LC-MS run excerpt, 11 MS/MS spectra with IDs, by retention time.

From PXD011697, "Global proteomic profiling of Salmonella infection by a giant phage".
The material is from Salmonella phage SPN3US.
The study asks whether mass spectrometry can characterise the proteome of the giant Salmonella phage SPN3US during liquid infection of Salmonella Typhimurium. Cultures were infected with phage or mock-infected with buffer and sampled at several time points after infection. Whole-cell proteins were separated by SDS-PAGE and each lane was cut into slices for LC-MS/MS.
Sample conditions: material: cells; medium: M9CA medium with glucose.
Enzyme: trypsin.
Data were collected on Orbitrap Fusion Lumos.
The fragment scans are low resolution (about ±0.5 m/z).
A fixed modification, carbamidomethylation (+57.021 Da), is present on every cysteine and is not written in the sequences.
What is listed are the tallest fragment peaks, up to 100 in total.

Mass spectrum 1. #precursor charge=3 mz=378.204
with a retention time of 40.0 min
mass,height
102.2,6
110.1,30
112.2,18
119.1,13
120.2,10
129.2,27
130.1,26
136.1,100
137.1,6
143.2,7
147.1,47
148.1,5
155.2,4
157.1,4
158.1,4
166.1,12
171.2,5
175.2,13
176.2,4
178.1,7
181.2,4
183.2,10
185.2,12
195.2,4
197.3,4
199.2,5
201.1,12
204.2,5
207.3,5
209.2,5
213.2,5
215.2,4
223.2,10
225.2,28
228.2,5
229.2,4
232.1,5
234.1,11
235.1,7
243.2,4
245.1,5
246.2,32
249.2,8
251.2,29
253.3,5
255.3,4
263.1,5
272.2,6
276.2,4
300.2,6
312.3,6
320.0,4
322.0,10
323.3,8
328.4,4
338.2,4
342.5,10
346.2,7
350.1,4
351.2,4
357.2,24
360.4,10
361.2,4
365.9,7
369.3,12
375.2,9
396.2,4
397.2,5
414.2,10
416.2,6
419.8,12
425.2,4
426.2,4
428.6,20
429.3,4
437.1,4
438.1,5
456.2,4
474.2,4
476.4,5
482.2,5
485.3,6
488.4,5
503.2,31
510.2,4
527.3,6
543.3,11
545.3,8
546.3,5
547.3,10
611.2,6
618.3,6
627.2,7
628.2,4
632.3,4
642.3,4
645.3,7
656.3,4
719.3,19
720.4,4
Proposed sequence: YLHSSGLEVK
Confidence in the match: secure, 99%
PTMs: none | Formula: C51H81N13O16
Peak labels:
ion	m/z
immonium H	110.1
y(1)-H2O	129.2
immonium Y	136.1
y(1)	147.1
y(2)	246.2
a(2)	249.2
b(4) 2+	251.2
y(3)-H2O	357.2
y(7) 2+	360.4
y(3)	375.2
b(3)	414.2
y(8) 2+	428.6
y(4)	488.4
y(5)	545.3
y(6)	632.3
b(6)	645.3
y(7)	719.3
y(7) 13C	720.4

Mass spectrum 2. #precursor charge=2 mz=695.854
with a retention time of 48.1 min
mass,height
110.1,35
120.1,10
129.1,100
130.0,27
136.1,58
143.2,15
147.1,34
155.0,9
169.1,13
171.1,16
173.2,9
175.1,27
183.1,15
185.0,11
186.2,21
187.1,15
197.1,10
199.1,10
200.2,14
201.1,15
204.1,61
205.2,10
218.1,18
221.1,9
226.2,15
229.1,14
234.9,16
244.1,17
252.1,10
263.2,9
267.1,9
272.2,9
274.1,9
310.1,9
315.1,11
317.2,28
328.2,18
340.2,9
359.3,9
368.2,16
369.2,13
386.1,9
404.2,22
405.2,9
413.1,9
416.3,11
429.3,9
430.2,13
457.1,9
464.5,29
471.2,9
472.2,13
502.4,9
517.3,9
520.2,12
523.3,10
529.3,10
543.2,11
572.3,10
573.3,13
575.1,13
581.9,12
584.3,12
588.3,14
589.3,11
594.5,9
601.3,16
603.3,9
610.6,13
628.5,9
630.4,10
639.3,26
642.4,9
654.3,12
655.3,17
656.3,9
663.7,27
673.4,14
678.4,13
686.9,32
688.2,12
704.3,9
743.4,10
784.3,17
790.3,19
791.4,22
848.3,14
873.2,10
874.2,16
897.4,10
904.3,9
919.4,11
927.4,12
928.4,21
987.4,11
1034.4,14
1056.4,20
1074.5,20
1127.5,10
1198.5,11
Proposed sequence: KADDIEALM[Oxidation]AAAR
Confidence in the match: probable, 95%
PTMs: oxidation on M9 | Formula: C57H99N17O21S
Peak labels:
ion	m/z
y(1)	175.1
b(2)-NH3	183.1
b(2)	200.2
b(3)	315.1
y(3)	317.2
b(4)-NH3	413.1
b(4)	430.2
y(5)-H2O	517.3
b(5)	543.2
b(6)-H2O	654.3
b(6)-NH3	655.3
b(6)-NH3 13C	656.3
precursor-H2O 2+	686.9
b(7)	743.4
y(8)	848.3
b(10)	1074.5
b(11)-H2O	1127.5

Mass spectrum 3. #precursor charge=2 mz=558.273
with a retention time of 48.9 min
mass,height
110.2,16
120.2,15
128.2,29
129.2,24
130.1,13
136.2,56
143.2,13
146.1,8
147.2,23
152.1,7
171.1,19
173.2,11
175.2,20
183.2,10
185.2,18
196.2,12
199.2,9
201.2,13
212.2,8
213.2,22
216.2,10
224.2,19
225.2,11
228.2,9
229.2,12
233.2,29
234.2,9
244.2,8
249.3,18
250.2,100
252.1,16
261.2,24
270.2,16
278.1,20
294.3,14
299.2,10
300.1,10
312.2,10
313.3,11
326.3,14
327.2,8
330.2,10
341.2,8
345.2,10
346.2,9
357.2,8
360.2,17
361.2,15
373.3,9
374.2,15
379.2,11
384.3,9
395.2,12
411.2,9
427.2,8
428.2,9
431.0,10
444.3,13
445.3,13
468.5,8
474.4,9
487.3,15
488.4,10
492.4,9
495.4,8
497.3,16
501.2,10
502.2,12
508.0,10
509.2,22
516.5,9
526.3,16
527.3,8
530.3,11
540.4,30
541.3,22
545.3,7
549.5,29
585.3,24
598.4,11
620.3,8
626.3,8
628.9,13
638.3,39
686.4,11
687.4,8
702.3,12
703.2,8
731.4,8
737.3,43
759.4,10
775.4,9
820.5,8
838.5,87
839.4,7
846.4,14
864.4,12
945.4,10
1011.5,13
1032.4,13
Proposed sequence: NYTVENTFK
Confidence in the match: secure, 99%
PTMs: none | Formula: C50H74N12O17
Peak labels:
ion	m/z
immonium F	120.2
immonium Y	136.2
y(1)	147.2
a(2)	250.2
b(2)-NH3	261.2
b(2)	278.1
y(2)	294.3
b(3)	379.2
y(3)	395.2
precursor-H2O 2+	549.5
y(5)-H2O	620.3
y(5)	638.3
y(6)	737.3
y(7)-H2O	820.5
y(7)	838.5
y(7) 13C	839.4

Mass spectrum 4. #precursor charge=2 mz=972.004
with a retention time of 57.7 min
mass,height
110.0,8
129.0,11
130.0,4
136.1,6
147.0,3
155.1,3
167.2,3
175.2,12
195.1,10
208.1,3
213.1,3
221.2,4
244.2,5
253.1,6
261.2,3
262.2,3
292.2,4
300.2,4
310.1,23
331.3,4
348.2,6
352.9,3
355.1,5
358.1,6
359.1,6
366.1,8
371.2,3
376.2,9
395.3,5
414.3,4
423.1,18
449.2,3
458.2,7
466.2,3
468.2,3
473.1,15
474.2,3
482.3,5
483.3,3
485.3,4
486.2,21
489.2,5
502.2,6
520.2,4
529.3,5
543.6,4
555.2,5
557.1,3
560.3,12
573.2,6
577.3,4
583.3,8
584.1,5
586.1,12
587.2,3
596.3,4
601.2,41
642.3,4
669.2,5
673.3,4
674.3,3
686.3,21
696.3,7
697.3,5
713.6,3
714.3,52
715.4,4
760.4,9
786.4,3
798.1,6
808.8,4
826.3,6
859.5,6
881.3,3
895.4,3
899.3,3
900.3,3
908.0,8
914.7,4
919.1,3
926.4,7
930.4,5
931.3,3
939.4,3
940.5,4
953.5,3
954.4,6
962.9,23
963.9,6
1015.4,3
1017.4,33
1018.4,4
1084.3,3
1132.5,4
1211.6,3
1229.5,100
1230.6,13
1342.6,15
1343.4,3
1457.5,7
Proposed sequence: KYGHDIPDSAVSLAINSR
Confidence in the match: secure, 99%
PTMs: none | Formula: C84H135N25O28
Peak labels:
ion	m/z
immonium H	110.0
immonium Y	136.1
y(1)	175.2
y(2)-H2O	244.2
b(2)	292.2
y(3)-H2O	358.1
y(3)	376.2
a(4)	458.2
b(4)-H2O	468.2
b(4)	486.2
y(4)	489.2
y(5)	560.3
a(5)	573.2
b(5)-H2O	583.3
b(5)	601.2
y(6)	673.3
a(6)	686.3
b(6)-H2O	696.3
b(6)	714.3
b(6) 13C	715.4
y(7)	760.4
y(8)	859.5
b(8)	926.4
y(9)	930.4
y(9) 13C	931.3
precursor-H2O 2+	962.9
y(10)	1017.4
y(10) 13C	1018.4
y(11)	1132.5
y(12)-H2O	1211.6
y(12)	1229.5
y(12) 13C	1230.6
y(13)	1342.6
y(13) 13C	1343.4

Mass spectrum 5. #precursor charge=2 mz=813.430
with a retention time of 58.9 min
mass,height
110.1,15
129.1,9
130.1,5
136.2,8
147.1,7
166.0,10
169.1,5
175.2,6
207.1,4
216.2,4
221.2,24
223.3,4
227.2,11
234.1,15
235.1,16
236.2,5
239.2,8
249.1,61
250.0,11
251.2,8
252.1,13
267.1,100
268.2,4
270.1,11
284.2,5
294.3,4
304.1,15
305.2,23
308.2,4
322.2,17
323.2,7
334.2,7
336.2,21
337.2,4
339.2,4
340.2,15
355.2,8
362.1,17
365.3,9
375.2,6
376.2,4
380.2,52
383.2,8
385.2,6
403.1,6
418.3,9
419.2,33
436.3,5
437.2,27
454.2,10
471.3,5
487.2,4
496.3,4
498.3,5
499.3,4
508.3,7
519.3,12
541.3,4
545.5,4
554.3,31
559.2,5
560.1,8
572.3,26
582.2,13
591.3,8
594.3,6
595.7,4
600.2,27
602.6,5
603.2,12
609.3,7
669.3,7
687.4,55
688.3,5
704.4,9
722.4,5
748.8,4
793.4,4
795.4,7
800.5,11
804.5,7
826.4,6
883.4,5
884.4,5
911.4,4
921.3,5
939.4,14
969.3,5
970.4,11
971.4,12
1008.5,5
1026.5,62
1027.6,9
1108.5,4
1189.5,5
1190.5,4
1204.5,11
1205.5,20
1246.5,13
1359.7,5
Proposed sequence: EHLGYPELPATIASK
Confidence in the match: secure, 99%
PTMs: none | Formula: C74H116N18O23
Peak labels:
ion	m/z
immonium H	110.1
y(1)-H2O	129.1
immonium Y	136.2
y(1)	147.1
y(2)-H2O	216.2
y(2)	234.1
a(2)	239.2
b(2)-H2O	249.1
b(2)	267.1
y(3)	305.2
b(3)-H2O	362.1
b(3)	380.2
y(4)	418.3
b(4)-H2O	419.2
b(4)	437.2
y(5)	519.3
b(10) 2+	554.3
a(5) or y(6)-H2O	572.3
b(5)-H2O	582.2
b(5)	600.2
y(7)	687.4
y(7) 13C	688.3
y(8)	800.5
precursor-H2O 2+	804.5
b(7)	826.4
b(8)-H2O	921.3
b(8)	939.4
y(10)	1026.5
y(10) 13C	1027.6
y(13)	1359.7

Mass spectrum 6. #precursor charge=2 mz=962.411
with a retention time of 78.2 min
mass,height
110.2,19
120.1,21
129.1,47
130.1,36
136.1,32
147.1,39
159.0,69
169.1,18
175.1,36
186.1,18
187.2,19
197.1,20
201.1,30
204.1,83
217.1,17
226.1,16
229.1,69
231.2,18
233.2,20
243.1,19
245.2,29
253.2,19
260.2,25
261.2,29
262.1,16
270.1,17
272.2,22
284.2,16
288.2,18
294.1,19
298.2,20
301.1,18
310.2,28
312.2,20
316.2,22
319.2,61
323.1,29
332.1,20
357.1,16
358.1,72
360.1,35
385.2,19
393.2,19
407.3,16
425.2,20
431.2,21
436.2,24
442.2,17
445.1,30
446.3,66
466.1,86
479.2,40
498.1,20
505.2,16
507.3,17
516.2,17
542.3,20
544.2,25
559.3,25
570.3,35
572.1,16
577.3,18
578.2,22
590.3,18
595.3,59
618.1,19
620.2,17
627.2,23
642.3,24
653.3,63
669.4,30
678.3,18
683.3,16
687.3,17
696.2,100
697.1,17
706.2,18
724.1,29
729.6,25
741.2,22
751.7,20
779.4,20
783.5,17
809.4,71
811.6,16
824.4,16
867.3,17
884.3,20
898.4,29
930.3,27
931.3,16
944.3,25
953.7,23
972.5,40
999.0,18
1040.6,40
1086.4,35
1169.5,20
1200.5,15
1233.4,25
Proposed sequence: IDEWM[Oxidation]M[Oxidation]NYLTEFDGK
Confidence in the match: secure, 99%
PTMs: oxidation on M5 and oxidation on M6 | Formula: C85H122N18O29S2
Peak labels:
ion	m/z
immonium F	120.1
y(1)-H2O	129.1
immonium Y	136.1
y(1)	147.1
immonium W	159.0
y(2)-H2O	186.1
a(2)	201.1
y(2)	204.1
b(2)	229.1
y(3)-H2O	301.1
y(3)	319.2
b(3)	358.1
y(4)	466.1
a(4)	516.2
b(4)	544.2
y(5)-H2O	577.3
y(5)-NH3	578.2
y(5)	595.3
y(6)-H2O	678.3
y(6)	696.2
y(6) 13C	697.1
y(7)	809.4
y(8)	972.5
y(9)	1086.4

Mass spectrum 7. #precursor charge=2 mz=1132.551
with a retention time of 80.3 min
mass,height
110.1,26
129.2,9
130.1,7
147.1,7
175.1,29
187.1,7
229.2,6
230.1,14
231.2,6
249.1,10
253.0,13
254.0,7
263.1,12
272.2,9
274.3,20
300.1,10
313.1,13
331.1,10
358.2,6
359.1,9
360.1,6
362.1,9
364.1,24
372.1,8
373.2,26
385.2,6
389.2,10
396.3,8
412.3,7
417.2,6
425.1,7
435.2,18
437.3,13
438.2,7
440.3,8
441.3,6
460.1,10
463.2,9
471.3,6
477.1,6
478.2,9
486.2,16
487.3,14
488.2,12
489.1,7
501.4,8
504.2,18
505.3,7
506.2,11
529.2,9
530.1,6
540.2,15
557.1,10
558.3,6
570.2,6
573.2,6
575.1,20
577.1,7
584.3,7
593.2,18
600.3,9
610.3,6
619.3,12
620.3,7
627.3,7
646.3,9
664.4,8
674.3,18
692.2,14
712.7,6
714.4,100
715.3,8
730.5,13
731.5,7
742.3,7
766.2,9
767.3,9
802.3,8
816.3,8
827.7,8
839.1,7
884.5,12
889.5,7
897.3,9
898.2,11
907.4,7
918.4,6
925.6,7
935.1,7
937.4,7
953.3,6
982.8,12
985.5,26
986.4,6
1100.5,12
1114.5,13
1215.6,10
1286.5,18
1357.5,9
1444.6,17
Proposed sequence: SAATM[Oxidation]DVQSAADDTGLPMLVVR
Confidence in the match: secure, 99%
PTMs: oxidation on M5 | Formula: C93H158N26O35S2
Peak labels:
ion	m/z
y(1)	175.1
b(3)	230.1
y(2)	274.3
b(4)-H2O	313.1
b(4)	331.1
y(3)	373.2
b(5)-H2O	460.1
b(5)	478.2
y(4)	486.2
b(6)-H2O	575.1
b(6)	593.2
y(5)-NH3	600.3
b(7)	692.2
y(6)	714.4
y(6) 13C	715.3
b(8)-H2O	802.3
y(8)	884.5
b(9)	907.4
y(9)	985.5
y(9) 13C	986.4
y(10)	1100.5
y(11)	1215.6
y(12)	1286.5
y(14)	1444.6

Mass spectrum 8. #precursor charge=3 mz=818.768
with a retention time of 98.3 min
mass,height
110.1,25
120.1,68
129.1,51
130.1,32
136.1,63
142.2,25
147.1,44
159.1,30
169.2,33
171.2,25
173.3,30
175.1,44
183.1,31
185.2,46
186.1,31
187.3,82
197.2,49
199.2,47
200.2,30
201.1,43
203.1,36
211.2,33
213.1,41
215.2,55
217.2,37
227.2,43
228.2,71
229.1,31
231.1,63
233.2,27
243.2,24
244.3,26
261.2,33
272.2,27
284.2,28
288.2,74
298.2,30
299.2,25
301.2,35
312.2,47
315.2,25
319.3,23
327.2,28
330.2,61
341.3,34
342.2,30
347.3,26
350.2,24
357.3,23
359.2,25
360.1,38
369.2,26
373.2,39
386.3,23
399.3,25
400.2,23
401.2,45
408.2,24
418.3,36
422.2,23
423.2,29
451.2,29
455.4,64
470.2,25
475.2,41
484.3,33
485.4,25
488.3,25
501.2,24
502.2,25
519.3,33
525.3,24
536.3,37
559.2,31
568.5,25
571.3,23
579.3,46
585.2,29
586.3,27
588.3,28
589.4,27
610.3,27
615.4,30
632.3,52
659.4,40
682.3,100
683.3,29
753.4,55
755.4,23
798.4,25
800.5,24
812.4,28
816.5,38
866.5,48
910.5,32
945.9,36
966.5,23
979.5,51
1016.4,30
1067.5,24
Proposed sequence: ITDAYAENADIANLLLAPYFKK
Confidence in the match: secure, 99%
PTMs: none | Formula: C114H176N26O34
Peak labels:
ion	m/z
immonium F	120.1
y(1)-H2O	129.1
immonium Y	136.1
y(1)	147.1
b(2)	215.2
b(3)-H2O	312.2
b(3)	330.2
b(4)	401.2
y(3)	422.2
y(4)	585.2
y(5)	682.3
y(5) 13C	683.3
y(6)	753.4
y(7)	866.5
y(16) 2+	910.5
y(17) 2+	945.9
y(8)	979.5

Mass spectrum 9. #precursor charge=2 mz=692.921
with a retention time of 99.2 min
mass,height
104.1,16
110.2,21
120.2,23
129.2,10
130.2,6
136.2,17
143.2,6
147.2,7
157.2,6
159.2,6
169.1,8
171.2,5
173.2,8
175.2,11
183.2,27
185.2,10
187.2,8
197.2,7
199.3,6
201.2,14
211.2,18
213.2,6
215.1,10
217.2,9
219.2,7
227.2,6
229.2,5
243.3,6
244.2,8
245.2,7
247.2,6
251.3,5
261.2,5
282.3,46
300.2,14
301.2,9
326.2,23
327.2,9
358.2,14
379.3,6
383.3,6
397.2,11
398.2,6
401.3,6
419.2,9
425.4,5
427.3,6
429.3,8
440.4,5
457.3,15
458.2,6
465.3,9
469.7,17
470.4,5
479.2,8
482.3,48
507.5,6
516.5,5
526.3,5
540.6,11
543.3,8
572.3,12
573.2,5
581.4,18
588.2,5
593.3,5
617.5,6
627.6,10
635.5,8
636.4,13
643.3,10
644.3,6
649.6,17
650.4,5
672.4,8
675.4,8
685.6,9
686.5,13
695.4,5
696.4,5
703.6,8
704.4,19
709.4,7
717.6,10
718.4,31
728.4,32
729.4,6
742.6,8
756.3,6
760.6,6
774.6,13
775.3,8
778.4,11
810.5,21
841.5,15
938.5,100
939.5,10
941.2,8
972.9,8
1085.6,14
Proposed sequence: LSVFPLFVPPLR
Confidence in the match: secure, 99%
PTMs: none | Formula: C70H109N15O14
Peak labels:
ion	m/z
immonium F	120.2
y(1)-H2O	157.2
a(2)	173.2
y(1)	175.2
b(2)-H2O	183.2
b(2)	201.2
b(3)-H2O	282.3
b(3)	300.2
a(4)	419.2
b(4)-H2O	429.3
y(4)-NH3	465.3
y(8) 2+	469.7
y(4)	482.3
b(5)-H2O	526.3
y(9) 2+	543.3
y(5)	581.4
y(11) 2+	636.4
y(6)	728.4
y(6) 13C	729.4
y(7)	841.5
y(8)	938.5
y(8) 13C	939.5
y(9)	1085.6

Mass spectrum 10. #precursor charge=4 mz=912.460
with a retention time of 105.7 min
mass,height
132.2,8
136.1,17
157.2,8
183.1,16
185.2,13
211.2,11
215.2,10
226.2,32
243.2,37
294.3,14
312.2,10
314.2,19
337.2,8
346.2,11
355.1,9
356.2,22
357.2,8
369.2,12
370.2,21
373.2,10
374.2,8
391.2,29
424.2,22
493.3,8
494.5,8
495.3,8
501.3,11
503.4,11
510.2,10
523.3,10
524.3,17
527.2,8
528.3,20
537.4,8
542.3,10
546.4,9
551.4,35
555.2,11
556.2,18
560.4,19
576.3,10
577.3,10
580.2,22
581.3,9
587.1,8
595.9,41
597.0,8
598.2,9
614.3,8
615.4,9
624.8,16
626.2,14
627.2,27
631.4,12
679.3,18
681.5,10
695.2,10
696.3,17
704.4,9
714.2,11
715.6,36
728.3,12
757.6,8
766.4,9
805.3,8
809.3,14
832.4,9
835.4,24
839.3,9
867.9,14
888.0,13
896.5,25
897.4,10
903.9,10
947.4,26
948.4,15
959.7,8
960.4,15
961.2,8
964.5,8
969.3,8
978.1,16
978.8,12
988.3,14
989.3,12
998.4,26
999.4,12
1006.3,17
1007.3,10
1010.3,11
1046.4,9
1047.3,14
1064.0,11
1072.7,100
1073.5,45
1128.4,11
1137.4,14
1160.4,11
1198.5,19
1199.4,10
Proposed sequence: NQLSSNCDSIAALEPQFQNLQELVGSVQGKPFK
Confidence in the match: probable, 90%
PTMs: only the fixed ones | Formula: C158H252N44O53S
Peak labels:
ion	m/z
a(2)	215.2
b(2)-NH3	226.2
b(2)	243.2
y(2)	294.3
b(3)	356.2
y(3)-H2O	373.2
y(3)	391.2
y(4)-H2O	501.3
y(5)	576.3
b(11) 2+	595.9
b(6)-H2O	626.2
y(6)	704.4
y(19) 3+	715.6
y(9)	947.4
y(9) 13C	948.4
b(9)	1006.3
b(9) 13C	1007.3
y(19) 2+	1072.7

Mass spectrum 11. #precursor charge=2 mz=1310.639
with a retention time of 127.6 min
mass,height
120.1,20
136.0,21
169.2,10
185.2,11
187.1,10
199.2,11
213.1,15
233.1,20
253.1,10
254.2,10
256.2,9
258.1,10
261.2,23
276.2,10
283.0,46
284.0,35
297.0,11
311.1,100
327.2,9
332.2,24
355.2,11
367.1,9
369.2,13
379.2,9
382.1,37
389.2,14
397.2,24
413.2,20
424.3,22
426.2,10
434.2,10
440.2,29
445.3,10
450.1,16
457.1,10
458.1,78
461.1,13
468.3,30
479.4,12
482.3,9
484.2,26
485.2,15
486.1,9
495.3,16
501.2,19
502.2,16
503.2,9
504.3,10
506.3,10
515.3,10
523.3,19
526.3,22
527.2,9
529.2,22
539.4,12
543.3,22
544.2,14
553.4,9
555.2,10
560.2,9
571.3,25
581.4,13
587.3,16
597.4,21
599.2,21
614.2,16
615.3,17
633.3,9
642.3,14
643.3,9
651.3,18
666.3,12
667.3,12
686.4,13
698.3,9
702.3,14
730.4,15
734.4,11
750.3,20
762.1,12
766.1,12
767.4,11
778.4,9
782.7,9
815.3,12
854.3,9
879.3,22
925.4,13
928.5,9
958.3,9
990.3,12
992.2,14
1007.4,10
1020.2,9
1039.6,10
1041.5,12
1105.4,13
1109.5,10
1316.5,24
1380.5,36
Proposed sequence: FYFIAPDALAMPQYILDM[Oxidation]LDEK
Confidence in the match: secure, 99%
PTMs: oxidation on M18 | Formula: C123H182N24O35S2
Peak labels:
ion	m/z
immonium Y	136.0
y(2)-H2O	258.1
y(2)	276.2
a(2)	283.0
b(2)	311.1
b(3)-H2O	440.2
b(3)	458.1
y(4)	504.3
b(4)	571.3
a(5)	614.2
b(5)	642.3
y(5)	651.3
b(7)	854.3
y(7)	879.3
b(8)	925.4
b(10)	1109.5
y(11)	1380.5